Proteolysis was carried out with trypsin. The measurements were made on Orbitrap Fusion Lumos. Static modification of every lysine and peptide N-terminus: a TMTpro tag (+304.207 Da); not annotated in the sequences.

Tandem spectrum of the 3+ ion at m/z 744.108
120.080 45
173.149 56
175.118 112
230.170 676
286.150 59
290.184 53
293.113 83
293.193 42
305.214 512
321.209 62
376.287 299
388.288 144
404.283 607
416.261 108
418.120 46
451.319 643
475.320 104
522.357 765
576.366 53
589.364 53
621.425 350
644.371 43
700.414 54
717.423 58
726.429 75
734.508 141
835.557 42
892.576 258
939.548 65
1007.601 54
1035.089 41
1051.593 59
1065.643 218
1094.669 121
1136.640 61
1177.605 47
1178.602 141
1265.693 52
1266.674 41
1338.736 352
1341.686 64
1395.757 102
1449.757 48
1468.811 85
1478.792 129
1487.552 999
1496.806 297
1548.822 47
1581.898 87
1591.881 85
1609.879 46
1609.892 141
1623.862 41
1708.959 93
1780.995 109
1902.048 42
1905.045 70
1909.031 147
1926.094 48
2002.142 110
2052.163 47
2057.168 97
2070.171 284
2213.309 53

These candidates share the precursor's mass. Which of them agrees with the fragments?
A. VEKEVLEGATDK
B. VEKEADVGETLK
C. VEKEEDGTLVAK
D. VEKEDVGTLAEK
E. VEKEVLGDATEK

Answer: C, VEKEEDGTLVAK. b and y ion matches: 5 for A, 5 for B, 16 for C, 5 for D and 5 for E.

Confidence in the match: 0.99
Marked peaks:
305.214: intact tag
376.287: a1
404.283: b1
451.319: y1
522.357: y2
621.425: y3
734.508: y4
835.557: y5
892.576: y6
1007.601: y7
1094.669: b4
1136.640: y8
1265.693: y9
1338.736: b6
1395.757: b7
1468.811: a8
1478.792: b8-H2O
1496.806: b8
1581.898: a9
1591.881: b9-H2O
1609.892: b9
1708.959: b10